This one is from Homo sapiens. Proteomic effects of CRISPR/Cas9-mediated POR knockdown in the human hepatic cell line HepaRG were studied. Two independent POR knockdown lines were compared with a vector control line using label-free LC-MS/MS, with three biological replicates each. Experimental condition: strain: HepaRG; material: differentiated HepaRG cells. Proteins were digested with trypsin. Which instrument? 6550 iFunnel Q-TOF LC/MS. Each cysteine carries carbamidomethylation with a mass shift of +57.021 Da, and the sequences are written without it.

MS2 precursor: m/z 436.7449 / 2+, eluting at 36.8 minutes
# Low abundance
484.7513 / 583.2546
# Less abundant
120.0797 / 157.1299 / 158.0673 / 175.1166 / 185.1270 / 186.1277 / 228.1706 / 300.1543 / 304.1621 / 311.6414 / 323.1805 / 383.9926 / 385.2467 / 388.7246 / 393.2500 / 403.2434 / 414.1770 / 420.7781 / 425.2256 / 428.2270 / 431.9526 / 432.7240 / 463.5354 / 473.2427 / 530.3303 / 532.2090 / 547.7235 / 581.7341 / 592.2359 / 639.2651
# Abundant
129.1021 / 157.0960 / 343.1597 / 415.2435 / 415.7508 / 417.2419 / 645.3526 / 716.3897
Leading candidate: [+43.0058]-LADLIER (good, 90%)
Modifications: carbamylation on the N-terminus
Elemental formula: C37H65N11O13
Monoisotopic mass: 871.4763 Da
Neutral mass: 871.475 Da
Residues whose order the peaks leave open: none
Peaks accounted for: 129.1021 = a1, 157.0960 = b1, 175.1166 = y1, 300.1543 = internal-ADL, 304.1621 = y2, 323.1805 = y5^2, 343.1597 = b3, 417.2419 = y3, 428.2270 = prec-NH3^2, 530.3303 = y4, 645.3526 = y5, 716.3897 = y6